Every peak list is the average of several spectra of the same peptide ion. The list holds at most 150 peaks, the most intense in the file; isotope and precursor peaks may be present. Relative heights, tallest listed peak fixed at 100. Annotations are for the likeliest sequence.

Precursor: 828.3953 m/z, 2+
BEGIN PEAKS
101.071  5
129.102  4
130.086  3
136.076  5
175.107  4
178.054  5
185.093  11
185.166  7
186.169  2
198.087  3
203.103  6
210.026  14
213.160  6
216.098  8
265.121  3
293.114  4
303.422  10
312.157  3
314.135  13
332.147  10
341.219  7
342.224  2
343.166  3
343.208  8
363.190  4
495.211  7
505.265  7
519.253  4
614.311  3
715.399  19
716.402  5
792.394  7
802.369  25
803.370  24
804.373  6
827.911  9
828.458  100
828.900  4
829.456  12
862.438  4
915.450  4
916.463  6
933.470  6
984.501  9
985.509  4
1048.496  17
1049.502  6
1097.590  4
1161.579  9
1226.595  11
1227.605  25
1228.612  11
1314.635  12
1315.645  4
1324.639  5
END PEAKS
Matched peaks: 363.190 (y3 +SEK); 505.265 (y5 +AA); 715.399 (y7 +PI); 862.438 (y8 +M(+15.99)); 933.470 (y9 +A); 1048.496 (y10 +D); 1161.579 (y11 +I); 1324.639 (y12 +Y); 203.103 (b2 +TT); 332.147 (b3 +E); 495.211 (b4 +Y); 129.102 (y1-18); 130.086 (y1-17); 915.450 (y9-18); 916.463 (y9-17); 984.501 (y10-64); 1097.590 (y11-64); 185.093 (b2-18); 314.135 (b3-18); 175.107 (a2); 265.121 (int EY-28); 293.114 (int EY); 136.076 (imm Y); 716.402 (y7 isotope); 985.509 (y10-64 isotope); 1049.502 (y10 isotope)
Putative IDs: {"TTEYIDAM(+15.99)PIAASEK": "very strong"}
Cleavages seen: 9 of 14 | Protein's organism: Escherichia coli | Residues the ladder does not order: P9-I10, S13-K15

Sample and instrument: The sample originates from Escherichia coli. The experiment used HCD for fragmentation.